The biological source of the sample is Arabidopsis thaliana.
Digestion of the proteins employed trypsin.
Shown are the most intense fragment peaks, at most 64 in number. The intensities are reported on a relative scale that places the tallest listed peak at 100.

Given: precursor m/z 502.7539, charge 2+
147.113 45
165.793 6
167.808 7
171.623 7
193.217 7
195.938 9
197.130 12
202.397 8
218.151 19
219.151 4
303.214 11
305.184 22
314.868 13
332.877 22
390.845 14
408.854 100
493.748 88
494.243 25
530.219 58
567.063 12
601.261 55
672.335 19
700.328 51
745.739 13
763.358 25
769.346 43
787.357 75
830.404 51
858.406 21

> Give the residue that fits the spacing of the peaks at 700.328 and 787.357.
Difference 87.029, in line with serine (S) (residue mass 87.032).

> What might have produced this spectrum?
EREDAVSAK (prob. 0.98)

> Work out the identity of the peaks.
147.113 → y1
218.151 → y2
305.184 → y3
493.748 → precursor-H2O++
494.243 → precursor-NH3++
530.219 → b4
601.261 → b5
672.335 → a6
700.328 → b6
769.346 → b7-H2O
787.357 → b7
830.404 → a8
858.406 → b8